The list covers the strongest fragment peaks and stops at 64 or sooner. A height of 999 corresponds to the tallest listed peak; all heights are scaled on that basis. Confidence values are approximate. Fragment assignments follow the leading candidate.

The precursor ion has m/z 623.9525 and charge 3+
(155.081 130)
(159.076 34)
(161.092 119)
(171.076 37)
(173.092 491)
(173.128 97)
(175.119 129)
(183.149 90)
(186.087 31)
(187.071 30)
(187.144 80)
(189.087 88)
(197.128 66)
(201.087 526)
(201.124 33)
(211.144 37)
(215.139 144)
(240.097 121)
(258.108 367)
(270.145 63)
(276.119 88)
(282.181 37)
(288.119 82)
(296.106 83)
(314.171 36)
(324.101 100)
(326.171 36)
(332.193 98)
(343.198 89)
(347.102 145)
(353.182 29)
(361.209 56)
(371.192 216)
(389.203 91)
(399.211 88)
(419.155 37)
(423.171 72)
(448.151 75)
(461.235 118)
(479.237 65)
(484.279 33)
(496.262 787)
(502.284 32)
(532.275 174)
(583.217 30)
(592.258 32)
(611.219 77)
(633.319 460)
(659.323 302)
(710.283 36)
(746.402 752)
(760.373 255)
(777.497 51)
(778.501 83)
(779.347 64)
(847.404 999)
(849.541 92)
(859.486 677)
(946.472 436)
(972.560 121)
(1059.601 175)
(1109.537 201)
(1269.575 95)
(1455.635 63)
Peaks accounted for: {"internal TG": 159.076, "internal ST-CO": 161.092, "internal ST-H2O": 171.076, "a2": 173.092, "y1": 175.119, "internal GE": 187.071, "internal IT-CO": 187.144, "internal ST": 189.087, "internal IT-H2O": 197.128, "b2": 201.087, "internal IT": 215.139, "internal TGE": 288.119, "internal C[+57.0215]Y-CO": 296.106, "b3": 314.171, "internal C[+57.0215]Y": 324.101, "internal GEC[+57.0215]": 347.102, "y3": 399.211, "internal C[+57.0215]YV": 423.171, "internal TGEC[+57.0215]": 448.151, "y4-NH3": 479.237, "y4": 496.262, "y5": 659.323, "y6": 760.373, "y7": 847.404, "y8": 946.472, "y9": 1109.537, "y10": 1269.575, "y12": 1455.635}
Proposed peptide: AEITGEC[+57.0215]YVSTYPSHR, probability 0.99
PTMs: carbamidomethylation on C7 | Formula: C80H120N22O28S | Mass error: -0.3 ppm | Explained intensity: 54% | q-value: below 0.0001 | Species: Bdellovibrio bacteriovorus | Measured neutral mass: 1868.836 Da | Order not shown by the fragments: A1-E2, G5-E6, S14-H15

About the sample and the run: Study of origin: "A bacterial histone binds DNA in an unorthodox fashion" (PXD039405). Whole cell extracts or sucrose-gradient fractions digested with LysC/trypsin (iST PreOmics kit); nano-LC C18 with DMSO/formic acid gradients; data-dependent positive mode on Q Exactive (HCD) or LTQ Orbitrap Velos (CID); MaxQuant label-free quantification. Recorded for this sample: organism: Bdellovibrio bacteriovorus; material: cells; extract: whole cell extract; method: Q Exactive, HCD, 120 min gradient. enzyme=trypsin. The fragments were produced by HCD.